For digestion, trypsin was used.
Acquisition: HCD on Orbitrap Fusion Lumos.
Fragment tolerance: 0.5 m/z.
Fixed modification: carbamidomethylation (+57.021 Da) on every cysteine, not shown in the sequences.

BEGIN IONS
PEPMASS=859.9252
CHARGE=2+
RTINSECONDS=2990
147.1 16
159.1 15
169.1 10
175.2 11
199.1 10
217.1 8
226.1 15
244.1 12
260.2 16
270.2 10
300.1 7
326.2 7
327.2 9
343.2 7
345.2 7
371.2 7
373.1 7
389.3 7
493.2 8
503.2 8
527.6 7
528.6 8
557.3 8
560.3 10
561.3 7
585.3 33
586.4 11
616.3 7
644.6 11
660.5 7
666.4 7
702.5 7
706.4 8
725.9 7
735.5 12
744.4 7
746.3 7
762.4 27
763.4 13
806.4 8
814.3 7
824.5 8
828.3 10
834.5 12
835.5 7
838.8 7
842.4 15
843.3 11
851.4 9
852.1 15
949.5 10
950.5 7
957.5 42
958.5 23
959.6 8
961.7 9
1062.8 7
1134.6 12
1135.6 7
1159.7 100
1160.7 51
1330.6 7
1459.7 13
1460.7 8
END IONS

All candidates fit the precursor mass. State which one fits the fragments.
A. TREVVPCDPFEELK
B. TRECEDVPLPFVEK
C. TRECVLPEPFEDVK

Select A (TREVVPCDPFEELK). Matched b and y fragment ions: 12 for A, 3 for B and 4 for C.

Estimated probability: 0.99
Assigned peaks:
- 147.1: y(1)
- 260.2: y(2)
- 371.2: y(3)-H2O
- 389.3: y(3)
- 557.3: a(5)
- 585.3: b(5)
- 586.4: b(5) 13C
- 744.4: y(6)-H2O
- 762.4: y(6)
- 763.4: y(6) 13C
- 814.3: a(7)
- 824.5: b(7)-H2O
- 842.4: b(7)
- 957.5: b(8)
- 958.5: b(8) 13C
- 1134.6: y(9)
- 1135.6: y(9) 13C
- 1330.6: b(11)
- 1459.7: b(12)
- 1460.7: b(12) 13C